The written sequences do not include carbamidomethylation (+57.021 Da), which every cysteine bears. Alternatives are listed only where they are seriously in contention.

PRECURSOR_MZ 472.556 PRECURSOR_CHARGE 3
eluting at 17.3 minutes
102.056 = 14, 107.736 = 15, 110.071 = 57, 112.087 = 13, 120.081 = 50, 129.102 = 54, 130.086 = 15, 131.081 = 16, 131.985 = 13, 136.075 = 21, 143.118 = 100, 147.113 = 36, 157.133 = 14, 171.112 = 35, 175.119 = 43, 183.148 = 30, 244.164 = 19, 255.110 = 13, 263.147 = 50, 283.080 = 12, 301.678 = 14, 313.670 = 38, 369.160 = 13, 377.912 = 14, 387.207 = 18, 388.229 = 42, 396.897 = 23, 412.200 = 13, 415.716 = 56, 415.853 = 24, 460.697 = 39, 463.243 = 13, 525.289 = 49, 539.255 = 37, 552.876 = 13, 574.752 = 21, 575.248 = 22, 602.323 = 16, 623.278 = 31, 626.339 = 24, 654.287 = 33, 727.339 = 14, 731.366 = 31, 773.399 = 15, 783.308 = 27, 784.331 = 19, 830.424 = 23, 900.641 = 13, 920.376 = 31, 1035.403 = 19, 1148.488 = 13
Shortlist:
- AVPLDHEDSNYR 99%
Modifications: none
Elemental formula: C60H90N18O22
Theoretical neutral mass: 1414.6477 Da
Intensity explained: 40%
From protein: 6-phosphogluconolactonase (ASPBRDRAFT_52938, A0A1L9UTU5)
Position in protein: 82-93
Protein's organism: Aspergillus brasiliensis
Residues whose order the peaks leave open: A1-V2, H6-E7, S9-Y11
Annotation:
102.056 = 14 [imm. E], 107.736 = 15 [unknown], 110.071 = 57 [imm. H], 112.087 = 13 [imm. R-NH3], 120.081 = 50 [unknown], 129.102 = 54 [unknown], 130.086 = 15 [unknown], 131.081 = 16 [unknown], 131.985 = 13 [unknown], 136.075 = 21 [imm. Y], 143.118 = 100 [a2], 147.113 = 36 [unknown], 157.133 = 14 [unknown], 171.112 = 35 [b2], 175.119 = 43 [y1], 183.148 = 30 [unknown], 244.164 = 19 [unknown], 255.110 = 13 [unknown], 263.147 = 50 [unknown], 283.080 = 12 [unknown], 301.678 = 14 [unknown], 313.670 = 38 [unknown], 369.160 = 13 [unknown], 377.912 = 14 [unknown], 387.207 = 18 [unknown], 388.229 = 42 [unknown], 396.897 = 23 [unknown], 412.200 = 13 [unknown], 415.716 = 56 [unknown], 415.853 = 24 [y10+++], 460.697 = 39 [y7++], 463.243 = 13 [unknown], 525.289 = 49 [unknown], 539.255 = 37 [y4], 552.876 = 13 [unknown], 574.752 = 21 [y9++], 575.248 = 22 [y9++ 13C], 602.323 = 16 [unknown], 623.278 = 31 [y10++], 626.339 = 24 [unknown], 654.287 = 33 [y5], 727.339 = 14 [unknown], 731.366 = 31 [unknown], 773.399 = 15 [unknown], 783.308 = 27 [unknown], 784.331 = 19 [unknown], 830.424 = 23 [unknown], 900.641 = 13 [unknown], 920.376 = 31 [y7], 1035.403 = 19 [y8], 1148.488 = 13 [y9]

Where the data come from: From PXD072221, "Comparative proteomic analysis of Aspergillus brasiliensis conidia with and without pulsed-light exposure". organism=Aspergillus brasiliensis CBS 101740. Protease: trypsin. Measured on Q Exactive HF.